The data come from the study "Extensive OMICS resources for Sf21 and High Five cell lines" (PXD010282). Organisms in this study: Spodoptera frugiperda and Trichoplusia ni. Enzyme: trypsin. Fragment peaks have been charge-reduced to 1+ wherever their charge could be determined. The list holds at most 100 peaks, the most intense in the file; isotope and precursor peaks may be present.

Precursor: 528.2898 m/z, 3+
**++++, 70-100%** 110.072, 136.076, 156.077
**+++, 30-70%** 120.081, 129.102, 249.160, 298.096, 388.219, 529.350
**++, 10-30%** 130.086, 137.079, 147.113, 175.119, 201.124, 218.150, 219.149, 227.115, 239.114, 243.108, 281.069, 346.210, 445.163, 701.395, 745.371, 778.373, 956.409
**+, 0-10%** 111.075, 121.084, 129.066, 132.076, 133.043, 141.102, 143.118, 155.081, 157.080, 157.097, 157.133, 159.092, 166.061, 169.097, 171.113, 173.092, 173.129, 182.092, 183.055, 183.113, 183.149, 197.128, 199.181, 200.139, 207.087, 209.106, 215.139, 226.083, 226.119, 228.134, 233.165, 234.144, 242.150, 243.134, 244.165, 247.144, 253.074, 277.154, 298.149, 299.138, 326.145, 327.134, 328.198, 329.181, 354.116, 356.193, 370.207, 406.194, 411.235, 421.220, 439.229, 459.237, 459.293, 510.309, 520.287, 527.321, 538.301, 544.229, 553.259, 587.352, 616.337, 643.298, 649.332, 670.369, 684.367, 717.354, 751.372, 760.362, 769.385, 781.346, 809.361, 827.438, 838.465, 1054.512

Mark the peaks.
110.072 Imm-H | 129.102 y1-18 | 147.113 y1 | 701.395 y6 | 130.086 y1-17 | 239.114 b2 | 201.124 y2-17 | 346.210 y3 | 218.150 y2 | 326.145 b3 | 329.181 y3-17 | 751.372 b8-18 | 439.229 b4 | 200.139 y2-18 | 421.220 b4-18 | 684.367 y6-17 | 411.235 a4 | 298.149 a3 | 459.293 y4 | 538.301 b5 | 328.198 y3-18 | 769.385 b8 | 356.193 internal-INQ | 370.207 internal-QIQ | 587.352 y5 | 111.075 Imm-H M+1 | 520.287 b5-18

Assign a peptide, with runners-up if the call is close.
THSIVSSGINQIQAK [99%]

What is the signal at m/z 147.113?
The peak at m/z 147.113 belongs to y1, i.e. the last residue (K), charge 1+.